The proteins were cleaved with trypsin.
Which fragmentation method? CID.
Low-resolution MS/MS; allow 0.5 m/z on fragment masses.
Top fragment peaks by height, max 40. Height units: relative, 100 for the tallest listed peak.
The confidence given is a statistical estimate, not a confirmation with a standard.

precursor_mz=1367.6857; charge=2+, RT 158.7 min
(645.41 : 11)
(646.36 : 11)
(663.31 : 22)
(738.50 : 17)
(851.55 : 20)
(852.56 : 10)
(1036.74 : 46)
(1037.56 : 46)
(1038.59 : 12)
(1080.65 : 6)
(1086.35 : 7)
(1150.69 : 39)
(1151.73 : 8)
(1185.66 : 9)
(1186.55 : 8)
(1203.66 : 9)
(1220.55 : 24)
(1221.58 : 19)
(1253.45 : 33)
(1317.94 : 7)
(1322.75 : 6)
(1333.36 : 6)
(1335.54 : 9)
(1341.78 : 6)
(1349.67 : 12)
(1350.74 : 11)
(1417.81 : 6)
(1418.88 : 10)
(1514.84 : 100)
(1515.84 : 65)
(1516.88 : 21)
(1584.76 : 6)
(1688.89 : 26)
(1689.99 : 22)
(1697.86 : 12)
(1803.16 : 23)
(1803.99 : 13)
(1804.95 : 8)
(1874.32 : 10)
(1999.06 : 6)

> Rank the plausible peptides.
TQGYNVPTANC(+71.04)PGPILWLTSLFDR (good, 90%)

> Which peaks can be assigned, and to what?
738.50 [y6], 851.55 [y7], 1037.56 [y8], 1150.69 [y9], 1417.81 [y12], 1514.84 [y13], 1688.89 [y14], 1036.74 [y18++], 1086.35 [y19++], 1253.45 [y22++], 663.31 [b6], 1220.55 [b11], 1584.76 [b15], 1697.86 [b16], 645.41 [b6-H2O], 646.36 [b6-NH3], 1203.66 [b11-NH3], 852.56 [y7 isotope], 1038.59 [y8 isotope], 1151.73 [y9 isotope], 1221.58 [b11 isotope], 1515.84 [y13 isotope], 1689.99 [y14 isotope]

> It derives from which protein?
EF-hand domain-containing protein (A0A8W8IG65), residues 497 to 520 (not unique: other genes encoding it, 4).

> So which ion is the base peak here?
The peak at m/z 1514.84 is assigned to y13, which represents the last 13 residues (PGPILWLTSLFDR), charge 1+.

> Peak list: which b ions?
b6, b11, b15 and b16.